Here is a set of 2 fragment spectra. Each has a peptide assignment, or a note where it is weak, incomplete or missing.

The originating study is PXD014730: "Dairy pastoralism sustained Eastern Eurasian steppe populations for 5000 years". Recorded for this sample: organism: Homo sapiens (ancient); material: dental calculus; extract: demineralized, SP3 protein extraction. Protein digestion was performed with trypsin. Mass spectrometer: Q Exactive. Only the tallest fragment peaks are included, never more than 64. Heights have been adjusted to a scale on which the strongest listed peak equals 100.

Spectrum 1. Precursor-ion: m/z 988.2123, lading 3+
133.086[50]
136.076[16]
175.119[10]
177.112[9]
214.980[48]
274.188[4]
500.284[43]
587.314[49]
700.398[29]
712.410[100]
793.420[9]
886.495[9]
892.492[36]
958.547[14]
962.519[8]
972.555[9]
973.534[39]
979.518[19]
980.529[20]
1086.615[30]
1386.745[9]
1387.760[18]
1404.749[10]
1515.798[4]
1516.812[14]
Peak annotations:
175.12,y1 +R
274.19,y2 +V
500.28,y4 +PE
587.31,y5 +S
700.40,y6 +L
886.50,y8 +SV
973.53,y9 +S
1086.62,y10 +I
1515.80,y15
793.42,b8
892.49,b9 +V
979.52,b10 +S
1386.75,y28-NH3++
980.53,b10 13C
1516.81,y15 13C
Sequence: LGHAVDSIVSPGVIVSGGEVISSVLSPEVR picked at isotope +3 - 90%
Share of listed intensity explained: 53%

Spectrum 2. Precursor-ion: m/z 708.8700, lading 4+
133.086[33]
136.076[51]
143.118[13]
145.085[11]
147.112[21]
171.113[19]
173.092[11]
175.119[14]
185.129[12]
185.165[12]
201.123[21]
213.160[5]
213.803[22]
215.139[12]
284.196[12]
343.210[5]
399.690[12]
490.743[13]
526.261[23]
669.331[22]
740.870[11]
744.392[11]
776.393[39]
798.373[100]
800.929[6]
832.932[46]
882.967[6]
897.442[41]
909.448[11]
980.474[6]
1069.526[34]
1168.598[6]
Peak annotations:
147.11,y1 +K
909.45,y7
740.87,y12++
776.39,y13++ +A
832.93,y14++ +L
343.21,b3 +SVR
669.33,b6 +PND
798.37,b7 +E
399.69,b7++
897.44,b8 +V
1069.53,b10 +TA
1168.60,b11 +V
744.39,y13-CH4SO++
800.93,y14-CH4SO++
980.47,b9-H2O
490.74,b9-H2O++
526.26,b10-H2O++
143.12,int(AV-CO)
171.11,int(AV)
173.09,int(TA)
185.13,int(LA)
185.17,int(VL-CO)
201.12,int(VT)
213.16,int(VL)
284.20,int(AVL)
Sequence: SVRPNDEVTAVLAVQ[Deamidated]TELKEC[Carbamidomethyl]M[Oxidation]VVK - 80%